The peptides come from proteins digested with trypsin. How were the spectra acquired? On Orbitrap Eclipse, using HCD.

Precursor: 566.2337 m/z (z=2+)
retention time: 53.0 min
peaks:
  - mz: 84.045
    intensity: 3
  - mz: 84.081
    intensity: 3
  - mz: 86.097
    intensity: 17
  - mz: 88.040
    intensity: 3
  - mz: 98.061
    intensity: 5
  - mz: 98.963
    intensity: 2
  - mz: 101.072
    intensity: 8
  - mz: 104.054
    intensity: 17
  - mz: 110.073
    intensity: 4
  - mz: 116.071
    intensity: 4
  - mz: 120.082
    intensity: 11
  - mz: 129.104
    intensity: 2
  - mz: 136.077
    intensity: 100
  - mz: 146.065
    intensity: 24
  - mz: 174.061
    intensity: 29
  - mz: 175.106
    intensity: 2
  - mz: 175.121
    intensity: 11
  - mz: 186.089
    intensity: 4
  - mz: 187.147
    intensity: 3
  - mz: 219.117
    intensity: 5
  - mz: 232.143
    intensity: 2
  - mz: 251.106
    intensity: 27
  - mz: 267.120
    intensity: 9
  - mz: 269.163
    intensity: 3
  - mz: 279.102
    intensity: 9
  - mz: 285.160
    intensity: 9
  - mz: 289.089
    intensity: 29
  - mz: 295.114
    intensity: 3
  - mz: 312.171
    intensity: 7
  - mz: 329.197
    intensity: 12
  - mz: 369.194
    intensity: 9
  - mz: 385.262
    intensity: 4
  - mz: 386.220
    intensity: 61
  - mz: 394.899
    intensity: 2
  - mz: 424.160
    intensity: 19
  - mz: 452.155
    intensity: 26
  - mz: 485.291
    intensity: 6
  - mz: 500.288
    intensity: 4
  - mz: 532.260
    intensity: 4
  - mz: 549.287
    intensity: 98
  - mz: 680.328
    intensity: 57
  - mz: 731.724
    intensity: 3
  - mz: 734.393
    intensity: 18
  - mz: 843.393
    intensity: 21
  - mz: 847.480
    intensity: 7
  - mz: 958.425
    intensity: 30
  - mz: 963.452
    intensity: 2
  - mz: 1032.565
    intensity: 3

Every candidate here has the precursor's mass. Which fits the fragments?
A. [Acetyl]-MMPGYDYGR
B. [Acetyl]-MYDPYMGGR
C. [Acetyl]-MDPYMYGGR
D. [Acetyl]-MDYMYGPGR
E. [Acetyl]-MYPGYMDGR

D
For the b and y ions, the match counts are 4 for A, 6 for B, 6 for C, 11 for D and 4 for E.

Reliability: 0.99
What each peak is: 88.04: imm. D, 104.05: imm. M, 136.08: imm. Y, 146.07: a1, 174.06: b1, 175.12: y1, 232.14: y2, 251.11: int. DY-CO, 267.12: int. YM-CO, 279.10: int. DY, 289.09: b2, 295.11: int. YM, 312.17: y3-NH3, 329.20: y3, 369.19: y4-NH3, 386.22: y4, 424.16: a3, 452.16: b3, 532.26: y5-NH3, 549.29: y5, 680.33: y6, 843.39: y7, 958.43: y8